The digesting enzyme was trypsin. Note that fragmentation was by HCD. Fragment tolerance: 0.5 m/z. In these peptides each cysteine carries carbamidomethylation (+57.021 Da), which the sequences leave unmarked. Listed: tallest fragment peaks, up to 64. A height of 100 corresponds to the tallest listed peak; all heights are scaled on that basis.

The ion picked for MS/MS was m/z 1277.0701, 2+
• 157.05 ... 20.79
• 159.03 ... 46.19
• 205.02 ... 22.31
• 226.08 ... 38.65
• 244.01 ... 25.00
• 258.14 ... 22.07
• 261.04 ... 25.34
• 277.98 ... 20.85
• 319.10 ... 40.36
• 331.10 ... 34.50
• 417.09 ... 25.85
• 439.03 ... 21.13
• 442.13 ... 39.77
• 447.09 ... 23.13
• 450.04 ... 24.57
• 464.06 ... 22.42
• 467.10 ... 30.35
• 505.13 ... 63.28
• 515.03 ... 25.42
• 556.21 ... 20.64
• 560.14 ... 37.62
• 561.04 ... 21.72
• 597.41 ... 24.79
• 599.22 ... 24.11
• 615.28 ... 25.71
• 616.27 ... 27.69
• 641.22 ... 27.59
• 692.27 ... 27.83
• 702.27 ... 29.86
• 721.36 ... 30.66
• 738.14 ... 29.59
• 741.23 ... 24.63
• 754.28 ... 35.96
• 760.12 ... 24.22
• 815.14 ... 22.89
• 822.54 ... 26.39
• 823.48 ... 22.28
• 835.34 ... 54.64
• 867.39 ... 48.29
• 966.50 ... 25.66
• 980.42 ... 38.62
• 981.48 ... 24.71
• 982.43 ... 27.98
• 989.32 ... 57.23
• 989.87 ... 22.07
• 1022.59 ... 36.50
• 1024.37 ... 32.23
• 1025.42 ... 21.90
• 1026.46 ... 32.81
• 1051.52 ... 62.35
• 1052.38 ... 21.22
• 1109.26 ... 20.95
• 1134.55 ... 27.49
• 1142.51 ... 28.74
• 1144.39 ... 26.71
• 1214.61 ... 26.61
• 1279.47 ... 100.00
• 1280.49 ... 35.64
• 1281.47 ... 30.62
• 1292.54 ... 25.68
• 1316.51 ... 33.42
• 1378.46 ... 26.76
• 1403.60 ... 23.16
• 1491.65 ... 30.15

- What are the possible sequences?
  #1 GVENDTPYWLVGNSWNTDWGDK - 0.99

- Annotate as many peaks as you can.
  157.05 (b2), 159.03 (immonium W), 244.01 (y2-H2O), 258.14 (a3), 319.10 (y3), 505.13 (y4), 515.03 (b5), 599.22 (b6-NH3), 616.27 (b6), 721.36 (y6), 835.34 (y7), 1134.55 (y19++), 1279.47 (y11), 1280.49 (y11 isotope), 1378.46 (y12), 1491.65 (y13)

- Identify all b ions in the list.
  b2, b5 and b6.

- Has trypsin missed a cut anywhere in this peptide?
  Missed cleavages: none.